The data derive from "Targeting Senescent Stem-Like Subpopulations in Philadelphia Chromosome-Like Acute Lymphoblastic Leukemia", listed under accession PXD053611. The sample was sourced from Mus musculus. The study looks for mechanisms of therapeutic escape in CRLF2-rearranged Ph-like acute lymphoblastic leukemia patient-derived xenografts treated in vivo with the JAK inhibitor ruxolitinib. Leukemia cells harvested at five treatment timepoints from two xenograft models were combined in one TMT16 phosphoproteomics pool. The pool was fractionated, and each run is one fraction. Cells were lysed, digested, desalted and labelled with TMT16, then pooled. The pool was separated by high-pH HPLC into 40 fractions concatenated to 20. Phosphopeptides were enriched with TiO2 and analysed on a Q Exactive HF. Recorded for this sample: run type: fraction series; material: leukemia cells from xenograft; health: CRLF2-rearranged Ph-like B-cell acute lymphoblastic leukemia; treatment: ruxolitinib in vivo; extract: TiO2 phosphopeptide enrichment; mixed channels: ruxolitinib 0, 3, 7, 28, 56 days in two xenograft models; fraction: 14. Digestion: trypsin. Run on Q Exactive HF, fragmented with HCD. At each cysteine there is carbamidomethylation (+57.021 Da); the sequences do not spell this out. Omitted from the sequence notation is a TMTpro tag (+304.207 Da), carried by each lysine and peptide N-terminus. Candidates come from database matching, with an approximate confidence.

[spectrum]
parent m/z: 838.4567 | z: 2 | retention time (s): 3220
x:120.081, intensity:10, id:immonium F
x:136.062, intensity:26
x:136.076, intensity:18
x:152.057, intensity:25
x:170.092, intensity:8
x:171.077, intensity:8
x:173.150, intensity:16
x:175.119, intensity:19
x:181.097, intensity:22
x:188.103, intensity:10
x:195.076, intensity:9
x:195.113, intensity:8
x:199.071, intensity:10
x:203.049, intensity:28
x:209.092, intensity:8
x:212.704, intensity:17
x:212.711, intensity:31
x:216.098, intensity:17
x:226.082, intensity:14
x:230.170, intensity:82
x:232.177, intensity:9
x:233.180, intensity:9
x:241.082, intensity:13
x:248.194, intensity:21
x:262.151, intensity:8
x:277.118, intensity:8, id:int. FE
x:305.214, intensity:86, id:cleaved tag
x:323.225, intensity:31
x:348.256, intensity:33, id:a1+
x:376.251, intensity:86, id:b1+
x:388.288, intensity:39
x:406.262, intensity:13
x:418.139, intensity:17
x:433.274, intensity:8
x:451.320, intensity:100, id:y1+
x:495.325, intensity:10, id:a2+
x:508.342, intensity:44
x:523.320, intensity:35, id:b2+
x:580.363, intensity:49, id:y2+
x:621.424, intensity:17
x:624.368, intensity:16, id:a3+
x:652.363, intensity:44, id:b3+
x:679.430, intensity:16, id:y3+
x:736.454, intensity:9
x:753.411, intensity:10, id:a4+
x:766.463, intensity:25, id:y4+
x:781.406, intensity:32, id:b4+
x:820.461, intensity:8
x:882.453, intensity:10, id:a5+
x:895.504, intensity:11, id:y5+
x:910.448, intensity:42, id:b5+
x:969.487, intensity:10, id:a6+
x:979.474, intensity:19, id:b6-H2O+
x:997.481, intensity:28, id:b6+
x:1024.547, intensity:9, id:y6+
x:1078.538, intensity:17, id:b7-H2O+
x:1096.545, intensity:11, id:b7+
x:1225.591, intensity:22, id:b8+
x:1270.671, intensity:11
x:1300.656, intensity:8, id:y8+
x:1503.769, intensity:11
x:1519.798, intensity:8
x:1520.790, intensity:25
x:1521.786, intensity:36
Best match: AFEEESVEK, 99%
PTMs: only the fixed ones | Monoisotopic mass: 1674.8962 Da | Precursor error: +1.6 ppm | Matched intensity: 51% | Bonds covered: 8 of 8 | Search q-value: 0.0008 | Source protein: Chitinase-like protein 3 (Chil3, O35744) | Position in protein: 165-173 | Protein's organism: Mus musculus